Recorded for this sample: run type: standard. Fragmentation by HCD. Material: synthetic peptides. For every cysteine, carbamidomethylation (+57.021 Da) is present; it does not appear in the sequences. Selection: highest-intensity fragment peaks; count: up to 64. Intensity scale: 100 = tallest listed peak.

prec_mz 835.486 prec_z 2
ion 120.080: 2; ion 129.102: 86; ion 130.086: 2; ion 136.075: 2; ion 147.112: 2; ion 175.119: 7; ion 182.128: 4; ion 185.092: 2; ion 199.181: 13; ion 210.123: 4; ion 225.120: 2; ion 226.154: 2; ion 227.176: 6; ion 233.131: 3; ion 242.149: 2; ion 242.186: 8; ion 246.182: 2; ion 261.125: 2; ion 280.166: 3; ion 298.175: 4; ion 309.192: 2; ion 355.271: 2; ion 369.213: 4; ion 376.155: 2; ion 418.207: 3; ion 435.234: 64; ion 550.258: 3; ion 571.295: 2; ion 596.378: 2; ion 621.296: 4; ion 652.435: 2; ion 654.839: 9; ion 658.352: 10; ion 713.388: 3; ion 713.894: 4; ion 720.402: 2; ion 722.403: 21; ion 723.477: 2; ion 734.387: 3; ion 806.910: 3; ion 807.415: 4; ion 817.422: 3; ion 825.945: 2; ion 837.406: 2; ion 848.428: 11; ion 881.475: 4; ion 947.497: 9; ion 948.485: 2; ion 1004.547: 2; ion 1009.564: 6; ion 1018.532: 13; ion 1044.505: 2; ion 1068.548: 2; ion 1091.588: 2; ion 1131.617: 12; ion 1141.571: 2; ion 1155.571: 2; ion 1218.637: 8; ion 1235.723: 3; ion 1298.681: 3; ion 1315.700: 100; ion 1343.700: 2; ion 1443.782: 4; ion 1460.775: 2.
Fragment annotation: 175.119: y1, 435.234: y3, 550.258: y4, 621.296: y5, 734.387: y6, 848.428: y7, 947.497: y8, 1018.532: y9, 1131.617: y10, 1218.637: y11, 1315.700: y12, 658.352: y12 2+, 1443.782: y13, 722.403: y13 2+, 227.176: b2, 355.271: b3, 652.435: b6, 723.477: b7, 1235.723: b12, 418.207: y3-NH3, 1298.681: y12-NH3, 713.388: y13-H2O 2+, 713.894: y13-NH3 2+, 199.181: a2, 185.092: internal-PS, 226.154: internal-KP, 242.186: internal-LK, 261.125: internal-PY, 280.166: internal-PSL-H2O, 298.175: internal-PSL, 369.213: internal-PSLA, 136.075: imm. Y
Proposed peptides:
  LLKPSLAVNLADPYR 0.99
Monoisotopic mass: 1668.9563 Da
Intensity explained: 67%